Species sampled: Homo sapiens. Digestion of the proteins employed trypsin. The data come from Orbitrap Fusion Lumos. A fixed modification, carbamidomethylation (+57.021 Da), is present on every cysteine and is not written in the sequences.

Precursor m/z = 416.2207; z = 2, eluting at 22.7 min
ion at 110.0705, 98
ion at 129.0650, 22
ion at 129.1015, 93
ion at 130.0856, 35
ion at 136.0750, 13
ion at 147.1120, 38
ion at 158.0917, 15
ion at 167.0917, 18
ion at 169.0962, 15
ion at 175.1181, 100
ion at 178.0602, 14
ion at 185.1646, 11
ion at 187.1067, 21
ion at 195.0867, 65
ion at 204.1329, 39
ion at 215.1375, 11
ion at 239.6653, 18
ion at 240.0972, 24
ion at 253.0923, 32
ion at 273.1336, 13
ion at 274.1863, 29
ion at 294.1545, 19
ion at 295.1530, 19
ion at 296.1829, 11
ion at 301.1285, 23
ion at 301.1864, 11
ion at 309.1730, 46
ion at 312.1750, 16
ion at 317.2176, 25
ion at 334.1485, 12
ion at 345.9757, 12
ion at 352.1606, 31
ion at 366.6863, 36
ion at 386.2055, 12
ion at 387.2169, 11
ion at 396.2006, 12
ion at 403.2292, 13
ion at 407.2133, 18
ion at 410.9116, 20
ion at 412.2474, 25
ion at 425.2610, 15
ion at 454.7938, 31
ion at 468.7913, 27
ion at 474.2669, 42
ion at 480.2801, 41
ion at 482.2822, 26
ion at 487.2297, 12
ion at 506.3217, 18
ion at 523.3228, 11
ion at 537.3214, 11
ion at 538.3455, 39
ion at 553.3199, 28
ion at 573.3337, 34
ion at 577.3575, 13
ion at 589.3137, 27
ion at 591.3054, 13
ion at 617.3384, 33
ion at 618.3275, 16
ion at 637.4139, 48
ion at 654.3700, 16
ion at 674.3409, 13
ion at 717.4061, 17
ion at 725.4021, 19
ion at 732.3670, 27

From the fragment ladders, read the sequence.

Taking the precursor at m/z 416.2207 with its charge of 2+, we get a neutral mass of 830.427 Da.

Stepping through the y ions from the C-terminus, beginning from water plus a proton (19.018):
y1 147.1120: +128.0942 = K
y2 204.1329: +57.0209 = G
y3 317.2176: +113.0847 = L/I
y4 480.2801: +163.0625 = Y
y5 617.3384: +137.0583 = H
y6 732.3670: +115.0286 = D
What remains between the final y ion and the whole peptide (MH+)? 99.07 = V

VDHYLGK matches; calculated mass 830.429 Da. Note that the steps do not separate L from I.

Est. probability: 99%
Assigned peaks: Imm-H 110.0705, y1-H2O 129.1015, y1-NH3 130.0856, Imm-Y 136.0750, y1 147.1120, a2 187.1067, y2 204.1329, y5++ 309.1730, y3 317.2176, b3-H2O 334.1485, b3 352.1606, y6++ 366.6863, prec-H2O++ 407.2133, y4 480.2801, y5 617.3384, y6 732.3670